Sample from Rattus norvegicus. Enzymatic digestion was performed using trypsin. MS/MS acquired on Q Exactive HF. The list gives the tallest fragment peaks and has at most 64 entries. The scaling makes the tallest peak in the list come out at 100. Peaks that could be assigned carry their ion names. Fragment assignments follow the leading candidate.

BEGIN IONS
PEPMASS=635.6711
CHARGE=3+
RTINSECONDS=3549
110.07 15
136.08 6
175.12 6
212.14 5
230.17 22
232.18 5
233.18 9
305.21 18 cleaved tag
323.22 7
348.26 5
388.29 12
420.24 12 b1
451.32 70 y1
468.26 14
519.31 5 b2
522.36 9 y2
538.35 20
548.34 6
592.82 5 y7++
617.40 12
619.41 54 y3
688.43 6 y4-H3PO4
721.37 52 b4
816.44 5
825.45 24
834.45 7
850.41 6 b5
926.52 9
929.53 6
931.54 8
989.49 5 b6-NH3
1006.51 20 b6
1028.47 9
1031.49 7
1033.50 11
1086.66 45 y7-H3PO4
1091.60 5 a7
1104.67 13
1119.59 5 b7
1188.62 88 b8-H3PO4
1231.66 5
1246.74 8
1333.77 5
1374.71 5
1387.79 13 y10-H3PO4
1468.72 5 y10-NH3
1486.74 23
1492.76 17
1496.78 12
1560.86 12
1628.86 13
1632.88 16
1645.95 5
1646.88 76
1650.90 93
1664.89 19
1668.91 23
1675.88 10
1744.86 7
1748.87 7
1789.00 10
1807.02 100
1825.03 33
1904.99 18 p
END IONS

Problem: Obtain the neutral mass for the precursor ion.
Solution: 1903.991 Da. Working: subtract the proton mass 1.00728 from the m/z, then multiply by 3.

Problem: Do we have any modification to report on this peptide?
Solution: Yes. The peptide carries the following: a TMTpro tag on the N-terminus, phosphorylation on S8 and a TMTpro tag on K11.

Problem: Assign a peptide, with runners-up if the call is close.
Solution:
1) [TMTpro]-DVSDERLS[Phospho]PAK[TMTpro]	very high, 99%

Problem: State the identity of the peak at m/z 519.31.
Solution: Peak m/z 519.31 -> b2: the first 2 residues (DV), charge 1+.

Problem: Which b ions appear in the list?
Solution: b1, b2, b4, b5, b6 and b7.

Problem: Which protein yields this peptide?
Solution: Microtubule-associated protein 1B (Map1b, P15205), residues 1237 to 1247.